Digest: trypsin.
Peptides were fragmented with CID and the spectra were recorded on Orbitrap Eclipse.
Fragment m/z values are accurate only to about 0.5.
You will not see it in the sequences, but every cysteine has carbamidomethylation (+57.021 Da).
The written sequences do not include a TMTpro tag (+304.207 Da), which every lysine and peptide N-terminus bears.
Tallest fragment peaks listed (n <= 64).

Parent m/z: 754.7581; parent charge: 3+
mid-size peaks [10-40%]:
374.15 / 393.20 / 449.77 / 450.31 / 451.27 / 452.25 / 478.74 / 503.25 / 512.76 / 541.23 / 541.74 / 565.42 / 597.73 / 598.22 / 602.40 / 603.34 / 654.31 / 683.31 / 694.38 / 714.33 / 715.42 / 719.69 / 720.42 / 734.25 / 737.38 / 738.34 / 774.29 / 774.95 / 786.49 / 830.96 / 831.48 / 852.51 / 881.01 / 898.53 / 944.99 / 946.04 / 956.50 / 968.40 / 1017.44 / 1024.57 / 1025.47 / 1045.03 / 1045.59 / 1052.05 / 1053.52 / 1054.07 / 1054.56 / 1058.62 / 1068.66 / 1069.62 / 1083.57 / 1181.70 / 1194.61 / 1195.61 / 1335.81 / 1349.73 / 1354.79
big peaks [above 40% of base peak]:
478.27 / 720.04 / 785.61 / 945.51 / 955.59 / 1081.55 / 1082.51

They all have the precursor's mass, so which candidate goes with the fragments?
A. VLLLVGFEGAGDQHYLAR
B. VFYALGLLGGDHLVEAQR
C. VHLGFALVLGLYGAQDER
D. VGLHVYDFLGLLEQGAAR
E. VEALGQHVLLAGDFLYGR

VFYALGLLGGDHLVEAQR, option B.

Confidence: 0.99
Annotated peaks: y3 (374.15) | b6(2+) (478.27) | y4 (503.25) | y9(2+) (512.76) | y10(2+) (541.23) | y11(2+) (597.73) | y5 (602.40) | y5 M+1 (603.34) | y12(2+) (654.31) | b3 (714.33) | y6 (715.42) | b4 (785.61) | b4 M+1 (786.49) | b13(2+) (830.96) | y7 (852.51) | b14(2+) (881.01) | b5 (898.53) | b15(2+) (945.51) | b6 (955.59) | b6 M+1 (956.50) | y9 (1024.57) | y9 M+1 (1025.47) | b7 (1068.66) | y10 (1081.55) | y10 M+1 (1082.51) | b8 (1181.70) | y11 (1194.61) | y11 M+1 (1195.61)